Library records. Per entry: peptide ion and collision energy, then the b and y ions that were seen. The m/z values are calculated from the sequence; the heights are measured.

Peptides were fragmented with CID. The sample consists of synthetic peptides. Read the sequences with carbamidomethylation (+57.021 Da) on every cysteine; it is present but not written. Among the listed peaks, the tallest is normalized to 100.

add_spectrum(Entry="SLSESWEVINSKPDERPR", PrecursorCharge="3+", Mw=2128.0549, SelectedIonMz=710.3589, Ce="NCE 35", mz=np.array([1701.7966, 1572.7540, 1457.7271, 1360.6743, 1310.7175, 1232.5793, 1211.6492, 1145.5474, 1098.5651, 1031.5044, 984.5221, 977.9789, 964.9767, 921.4607, 918.4203, 897.4901, 856.9394, 851.4020, 819.3519, 813.4233, 769.3951, 729.3672, 720.3837, 690.3093, 680.8408, 672.3423, 655.8624, 606.3282, 557.3154, 549.7861, 504.2300, 492.7647, 449.2487, 428.2728, 417.1980, 385.2012, 288.1554, 279.1613, 272.1717, 214.6400, 201.1234]), intensity=np.array([1, 1, 1, 1, 1, 1, 1, 1, 1, 1, 1, 1, 100, 17, 1, 1, 23, 1, 1, 14, 1, 1, 6, 1, 1, 1, 4, 4, 4, 4, 1, 1, 1, 1, 1, 2, 2, 4, 1, 1, 1]), assignment=["b15", "b14", "b13", "b12", "y11", "b11", "y10", "b10", "y9", "b9", "y8", "b17(2+)", "y16(2+)", "y15(2+)", "b8", "y7", "y14(2+)", "b15(2+)", "b7", "y13(2+)", "y6", "b13(2+)", "y12(2+)", "b6", "b12(2+)", "y5", "y11(2+)", "y10(2+)", "y4", "y9(2+)", "b5", "y8(2+)", "y7(2+)", "y3", "b4", "y6(2+)", "b3", "y4(2+)", "y2", "y3(2+)", "b2"])

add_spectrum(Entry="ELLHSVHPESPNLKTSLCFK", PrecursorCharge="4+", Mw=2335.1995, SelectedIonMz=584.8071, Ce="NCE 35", mz=np.array([1207.6504, 1129.5636, 1110.5975, 1095.5542, 1042.5316, 996.5547, 922.4722, 885.4626, 883.4706, 878.9562, 829.4219, 816.4363, 791.4229, 760.8925, 755.3756, 736.3929, 727.3754, 712.3661, 698.6982, 681.6824, 679.3774, 670.8333, 661.0035, 654.3279, 647.8448, 628.3389, 615.3172, 613.8118, 604.3288, 590.6442, 580.3090, 567.2960, 565.2855, 555.8024, 553.2838, 527.9510, 507.5974, 498.7810, 493.2769, 485.2527, 475.2465, 457.2481, 454.2119, 447.5580, 442.2390, 432.2323, 408.7218, 378.1915, 370.8707, 356.2180, 348.1821, 340.1923, 305.1678, 295.1617, 294.1812, 284.1516, 247.1421, 243.1339]), intensity=np.array([1, 1, 1, 1, 1, 1, 1, 1, 2, 1, 1, 5, 2, 32, 31, 2, 5, 3, 1, 1, 1, 4, 24, 9, 11, 1, 26, 1, 1, 1, 1, 5, 1, 4, 9, 1, 100, 3, 2, 1, 9, 1, 2, 3, 3, 1, 3, 2, 1, 1, 1, 1, 1, 1, 1, 1, 1, 2]), assignment=["y10", "b10", "y9", "b19(2+)", "b9", "y8", "y16(2+)", "b16(2+)", "y7", "y15(2+)", "y14(2+)", "b7", "b14(2+)", "y13(2+)", "y6", "y19(3+)", "b13(2+)", "y12(2+)", "y18(3+)", "b18(3+)", "b6", "b12(2+)", "y17(3+)", "y5", "y11(2+)", "b17(3+)", "y16(3+)", "b11(2+)", "y10(2+)", "b16(3+)", "b5", "y4", "b10(2+)", "y9(2+)", "y14(3+)", "b14(3+)", "y13(3+)", "y8(2+)", "b4", "b13(3+)", "y12(3+)", "b8(2+)", "y3", "b12(3+)", "y7(2+)", "y11(3+)", "b7(2+)", "y6(2+)", "y9(3+)", "b3", "b9(3+)", "b6(2+)", "b8(3+)", "y7(3+)", "y2", "y4(2+)", "b4(2+)", "b2"])

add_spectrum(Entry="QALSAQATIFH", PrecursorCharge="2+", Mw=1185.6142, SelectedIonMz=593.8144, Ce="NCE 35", mz=np.array([1058.5629, 1031.5520, 987.5258, 884.4836, 874.4418, 787.4097, 771.3995, 716.3726, 670.3519, 599.3148, 588.3140, 529.7851, 517.2769, 494.2665, 471.2562, 437.7245, 416.2292, 400.2191, 394.2085, 358.6899, 313.1870, 303.1452, 200.1030]), intensity=np.array([3, 5, 55, 5, 100, 71, 14, 92, 8, 1, 29, 2, 80, 25, 11, 24, 78, 9, 2, 11, 30, 37, 11]), assignment=["y10", "b10", "y9", "b9", "y8", "y7", "b8", "y6", "b7", "b6", "y5", "y10(2+)", "y4", "y9(2+)", "b5", "y8(2+)", "y3", "b4", "y7(2+)", "y6(2+)", "b3", "y2", "b2"])

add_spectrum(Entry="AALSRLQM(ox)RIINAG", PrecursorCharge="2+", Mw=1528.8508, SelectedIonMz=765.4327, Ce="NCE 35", mz=np.array([1269.7460, 1187.6677, 1156.6619, 1043.5779, 1031.5667, 918.4825, 887.4767, 790.4240, 740.4413, 729.9141, 727.9166, 694.3956, 692.3981, 643.3886, 637.8535, 635.3766, 612.3828, 578.8346, 522.2925, 516.2869, 499.2987, 487.2875, 444.2420, 395.7156, 374.2034, 343.1976, 261.1194, 256.1656]), intensity=np.array([7, 2, 1, 4, 48, 36, 28, 19, 54, 21, 85, 22, 100, 85, 11, 39, 77, 34, 64, 1, 96, 10, 10, 9, 16, 9, 9, 6]), assignment=["b11", "y10", "b10", "b9", "y9", "y8", "b8", "y7", "b7", "y13(2+)", "b13(2+)", "y12(2+)", "b12(2+)", "y6", "y11(2+)", "b11(2+)", "b6", "b10(2+)", "b9(2+)", "y9(2+)", "b5", "y5", "b8(2+)", "y7(2+)", "y4", "b4", "y3", "b3"])

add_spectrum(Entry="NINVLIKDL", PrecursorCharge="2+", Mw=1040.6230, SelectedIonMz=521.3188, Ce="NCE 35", mz=np.array([927.5873, 910.5356, 814.5033, 795.5087, 700.4603, 667.4138, 601.3920, 554.3297, 488.3079, 464.2973, 455.7715, 441.2456, 407.7553, 398.2580, 375.2238, 350.7338, 342.1772, 247.1288, 228.1343]), intensity=np.array([1, 29, 100, 24, 17, 76, 48, 23, 31, 9, 59, 37, 1, 4, 80, 1, 11, 29, 31]), assignment=["y8", "b8", "y7", "b7", "y6", "b6", "y5", "b5", "y4", "y8(2+)", "b8(2+)", "b4", "y7(2+)", "b7(2+)", "y3", "y6(2+)", "b3", "y2", "b2"])

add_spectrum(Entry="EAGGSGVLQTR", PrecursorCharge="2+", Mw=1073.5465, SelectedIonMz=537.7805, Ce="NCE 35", mz=np.array([945.5112, 900.4421, 874.4741, 817.4526, 799.3945, 760.4312, 673.3992, 671.3359, 616.3777, 558.2518, 517.3093, 473.2592, 459.1834, 437.7407, 409.2299, 404.2252, 402.1619, 380.7192, 337.2032, 315.1299, 308.6925, 276.1666, 258.1085, 201.0870, 175.1190]), intensity=np.array([1, 1, 12, 3, 3, 9, 39, 4, 12, 6, 100, 3, 1, 11, 3, 47, 3, 2, 1, 1, 1, 34, 1, 3, 4]), assignment=["y10", "b10", "y9", "y8", "b9", "y7", "y6", "b8", "y5", "b7", "y4", "y10(2+)", "b6", "y9(2+)", "y8(2+)", "y3", "b5", "y7(2+)", "y6(2+)", "b4", "y5(2+)", "y2", "b3", "b2", "y1"])

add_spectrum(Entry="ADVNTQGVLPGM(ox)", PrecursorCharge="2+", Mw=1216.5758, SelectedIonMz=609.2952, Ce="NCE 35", mz=np.array([1052.5371, 1031.5190, 995.5156, 932.4506, 898.4629, 818.4077, 785.3788, 717.3600, 686.3104, 629.2889, 589.3014, 532.2800, 501.2303, 433.2115, 400.1827, 320.1275, 286.1397, 223.0747, 187.0713]), intensity=np.array([13, 1, 1, 2, 57, 4, 60, 6, 1, 13, 22, 3, 5, 100, 3, 67, 1, 5, 1]), assignment=["b11", "y10", "b10", "y9", "b9", "y8", "b8", "y7", "b7", "b6", "y6", "y5", "b5", "y4", "b4", "y3", "b3", "y2", "b2"])

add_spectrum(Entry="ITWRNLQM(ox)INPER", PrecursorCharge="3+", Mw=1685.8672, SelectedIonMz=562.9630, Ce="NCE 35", mz=np.array([1286.6674, 1286.6633, 1172.6245, 1059.5404, 912.5050, 903.4353, 787.3988, 784.4464, 775.3767, 736.8750, 692.3637, 671.3624, 643.8373, 643.8353, 628.3413, 586.8159, 557.3195, 530.2739, 515.2573, 508.7633, 456.7561, 452.2213, 401.2183, 401.2143, 388.1920, 336.1848, 304.1616, 279.1634, 258.1323, 215.1390, 201.1108, 175.1190]), intensity=np.array([1, 1, 1, 3, 6, 3, 26, 5, 19, 100, 1, 4, 34, 34, 18, 16, 5, 42, 35, 6, 11, 6, 41, 41, 5, 1, 5, 1, 1, 9, 2, 3]), assignment=["b10", "y10", "b9", "b8", "b7", "y7", "y12(2+)", "b6", "y6", "y11(2+)", "b11(2+)", "b5", "b10(2+)", "y10(2+)", "y5", "b9(2+)", "b4", "b8(2+)", "y4", "y8(2+)", "b7(2+)", "y7(2+)", "b3", "y3", "y6(2+)", "b5(2+)", "y2", "b4(2+)", "y4(2+)", "b2", "y3(2+)", "y1"])